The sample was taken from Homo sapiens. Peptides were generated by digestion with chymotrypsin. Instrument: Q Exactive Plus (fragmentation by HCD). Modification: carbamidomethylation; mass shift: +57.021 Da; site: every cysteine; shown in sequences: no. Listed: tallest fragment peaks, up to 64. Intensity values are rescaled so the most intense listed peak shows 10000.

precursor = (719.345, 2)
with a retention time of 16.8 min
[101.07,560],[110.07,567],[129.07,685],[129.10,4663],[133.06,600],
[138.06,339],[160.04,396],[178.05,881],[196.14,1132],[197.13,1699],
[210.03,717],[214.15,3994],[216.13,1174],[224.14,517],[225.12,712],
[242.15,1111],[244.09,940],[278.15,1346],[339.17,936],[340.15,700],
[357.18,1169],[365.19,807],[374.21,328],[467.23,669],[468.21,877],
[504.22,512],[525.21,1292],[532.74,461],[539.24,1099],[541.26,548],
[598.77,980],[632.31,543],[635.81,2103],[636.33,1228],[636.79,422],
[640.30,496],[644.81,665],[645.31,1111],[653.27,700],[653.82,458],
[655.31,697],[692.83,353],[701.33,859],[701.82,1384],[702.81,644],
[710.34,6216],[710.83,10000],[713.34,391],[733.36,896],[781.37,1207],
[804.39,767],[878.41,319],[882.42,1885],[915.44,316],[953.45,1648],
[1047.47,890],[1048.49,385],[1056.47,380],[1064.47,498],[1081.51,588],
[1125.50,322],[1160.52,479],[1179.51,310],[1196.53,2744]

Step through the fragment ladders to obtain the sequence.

The neutral mass calculated from the precursor m/z 719.345 and charge 2+ is 1436.675 Da.

Stepping through the y ions from the C-terminus, beginning from water plus a proton (19.018):
y2 278.15: +259.13 = a gap that may be K + M (this step gives no order)
y3 365.19: +87.04 = S
y4 525.21: +160.02 = C(+57.02)
y5 653.27: +128.06 = Q
y6 781.37: +128.10 = K
y7 882.42: +101.05 = T
y8 953.45: +71.03 = A
y9 1081.51: +128.06 = Q
y10 1196.53: +115.02 = D
Taking the last y ion from MH+ leaves 241.15 = a gap that may be L/I + Q (this step gives no order)

Starting from a proton (1.007), the b series reads from the N-terminus:
b2 242.15: +241.14 = a gap that may be L/I + Q (this step gives no order)
b3 357.18: +115.03 = D

Putting the steps together: (241.14 Da)DQATKQCS(259.13 Da). This is not a full sequence.

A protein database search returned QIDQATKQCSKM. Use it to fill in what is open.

241.14: QI, 241.143 by calculation
259.13: KM, 259.135 by calculation
Its calculated mass is 1436.675 Da, and the precursor gives 1436.675.

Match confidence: very strong
Peak identities: 278.15 y2, 365.19 y3, 525.21 y4, 653.27 y5, 781.37 y6, 882.42 y7, 953.45 y8, 1081.51 y9, 541.26 y9++, 1196.53 y10, 598.77 y10++, 655.31 y11++, 242.15 b2, 357.18 b3, 644.81 b11++, 1064.47 y9-NH3, 532.74 y9-NH3++, 1179.51 y10-NH3, 224.14 b2-H2O, 225.12 b2-NH3, 339.17 b3-H2O, 340.15 b3-NH3, 467.23 b4-H2O, 468.21 b4-NH3, 539.24 b5-NH3, 640.30 b6-NH3, 1056.47 b9-NH3, 635.81 b11-H2O++, 101.07 a1, 214.15 a2, 710.34 prec-H2O++, 710.83 prec-NH3++, 216.13 internal SK, 244.09 internal DQ, 504.22 internal KQCS